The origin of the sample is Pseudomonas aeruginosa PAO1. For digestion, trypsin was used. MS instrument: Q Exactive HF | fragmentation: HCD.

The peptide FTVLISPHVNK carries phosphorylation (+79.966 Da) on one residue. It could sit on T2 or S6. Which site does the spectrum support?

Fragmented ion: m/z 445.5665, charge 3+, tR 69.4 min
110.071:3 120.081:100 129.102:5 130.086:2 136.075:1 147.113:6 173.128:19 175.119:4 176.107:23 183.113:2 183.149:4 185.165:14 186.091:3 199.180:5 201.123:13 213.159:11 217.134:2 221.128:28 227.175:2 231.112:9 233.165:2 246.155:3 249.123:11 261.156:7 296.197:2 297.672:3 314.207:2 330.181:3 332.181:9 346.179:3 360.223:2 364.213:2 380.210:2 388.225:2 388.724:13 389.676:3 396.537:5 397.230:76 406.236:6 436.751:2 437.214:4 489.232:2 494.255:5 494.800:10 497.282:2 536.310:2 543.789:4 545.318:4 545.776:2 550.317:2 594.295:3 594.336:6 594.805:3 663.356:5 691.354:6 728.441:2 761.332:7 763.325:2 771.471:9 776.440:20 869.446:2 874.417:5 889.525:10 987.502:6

Fits S6, not T2: b2 at 249.123, y6 at 761.332 and y8 at 987.502. The modified site is S6, giving FTVLIS[+79.9663]PHVNK.

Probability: 99%
Interpreted peaks: 120.08 = imm(F), 221.13 = a2, 776.44 = y7-98, 173.13 = internal TV-28, 185.17 = internal VL-28, 201.12 = internal TV, 388.72 = y7-98^2+, 249.12 = b2, 213.16 = internal VL, 494.80 = y9-98^2+, 889.53 = y8-98, 332.18 = y6-98^2+, 231.11 = b2-18, 761.33 = y6, 261.16 = y2, 147.11 = y1, 594.34 = y5, 987.50 = y8, 663.36 = y6-98, 129.10 = y1-18, 494.26 = y8^2+, 199.18 = internal LI-28, 874.42 = y7, 543.79 = y9^2+, 110.07 = imm(H), 330.18 = b3-18, 297.67 = y5^2+, 296.20 = internal TVL-18, 130.09 = y1-17, 314.21 = internal TVL, 360.22 = y3, 183.11 = internal TV-18, 227.18 = internal LI, 497.28 = y4